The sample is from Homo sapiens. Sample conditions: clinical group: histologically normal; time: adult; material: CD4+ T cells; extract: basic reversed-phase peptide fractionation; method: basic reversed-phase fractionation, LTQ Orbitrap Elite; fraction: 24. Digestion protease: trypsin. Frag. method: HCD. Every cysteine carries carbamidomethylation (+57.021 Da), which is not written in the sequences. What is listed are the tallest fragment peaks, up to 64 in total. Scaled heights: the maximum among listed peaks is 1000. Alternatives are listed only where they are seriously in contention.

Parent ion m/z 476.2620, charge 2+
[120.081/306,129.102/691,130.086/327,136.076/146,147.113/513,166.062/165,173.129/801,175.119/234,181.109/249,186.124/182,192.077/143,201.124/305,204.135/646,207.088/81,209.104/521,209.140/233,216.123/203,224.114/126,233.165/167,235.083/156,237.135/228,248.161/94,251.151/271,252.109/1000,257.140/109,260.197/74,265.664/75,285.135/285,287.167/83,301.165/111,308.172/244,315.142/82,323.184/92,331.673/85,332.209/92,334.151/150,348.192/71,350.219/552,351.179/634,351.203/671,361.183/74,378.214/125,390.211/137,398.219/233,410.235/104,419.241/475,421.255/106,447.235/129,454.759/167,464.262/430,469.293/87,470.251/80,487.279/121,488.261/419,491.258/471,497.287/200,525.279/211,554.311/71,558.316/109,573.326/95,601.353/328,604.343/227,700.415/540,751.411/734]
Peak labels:
147.11 → y_1 +K
204.14 → y_2 +G
351.20 → y_3 +F
488.26 → y_4 +H
700.42 → y_6 +VL
419.24 → y_7^2+ +H
252.11 → b_2 +[+43.0058]-AH
351.18 → b_3 +V
464.26 → b_4 +L
301.17 → b_5^2+ +H
129.10 → y_1-H2O
130.09 → y_1-NH3
186.12 → y_2-H2O
470.25 → y_4-H2O
224.11 → a_2
323.18 → a_3
350.22 → internal HVL
398.22 → internal LHF
487.28 → internal HVLH
497.29 → internal VLHF
120.08 → F immonium
Best candidate: [+43.0058]-AHVLHFGK
Certainty: 99%
Protein match: Mini-chromosome maintenance complex-binding protein (MCMBP, Q9BTE3)
Position in protein: 94-101
Measured neutral mass: 950.509 Da
Order taken from the database: none